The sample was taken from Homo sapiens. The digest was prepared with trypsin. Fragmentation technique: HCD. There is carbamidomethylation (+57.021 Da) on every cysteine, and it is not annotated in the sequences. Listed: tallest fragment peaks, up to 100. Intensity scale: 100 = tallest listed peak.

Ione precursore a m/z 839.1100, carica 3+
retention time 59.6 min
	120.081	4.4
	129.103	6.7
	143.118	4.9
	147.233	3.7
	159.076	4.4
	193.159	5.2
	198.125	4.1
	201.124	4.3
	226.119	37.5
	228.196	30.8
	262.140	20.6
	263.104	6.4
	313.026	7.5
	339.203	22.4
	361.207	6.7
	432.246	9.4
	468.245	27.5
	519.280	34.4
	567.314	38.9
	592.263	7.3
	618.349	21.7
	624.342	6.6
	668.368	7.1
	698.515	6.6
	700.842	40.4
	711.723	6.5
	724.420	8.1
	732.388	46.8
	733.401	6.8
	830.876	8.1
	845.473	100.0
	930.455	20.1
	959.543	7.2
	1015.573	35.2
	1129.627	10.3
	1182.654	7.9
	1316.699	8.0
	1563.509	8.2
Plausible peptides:
1) GVPQIEVTFDIDANGILNVSAVDK at M+1 (90%)
Mods: none | Theoretical neutral mass: 2513.3013 Da | Share of listed intensity explained: 71% | Bond coverage: 10 of 23 | Source protein: Heat shock cognate 71 kDa protein (HSPA8, P11142) | Taxon: Homo sapiens | Observed mass: 2514.308 Da (M+1 peak) | Order not fixed by the main ion series: G1-E6, V7-A13, G15-I16, D23-K24
Ions assigned:
  120.081 immonium F
  129.103 a_2
  159.076 internal SA
  198.125 internal PQ-CO
  201.124 internal VT
  226.119 internal PQ
  262.140 y_2
  263.104 internal FD
  339.203 internal PQI
  361.207 y_3
  432.246 y_4
  468.245 internal PQIE
  519.280 y_5
  567.314 internal PQIEV
  618.349 y_6
  624.342 b_6
  732.388 y_7
  845.473 y_8
  1015.573 y_10
  1129.627 y_11
  1182.654 y_12-H2O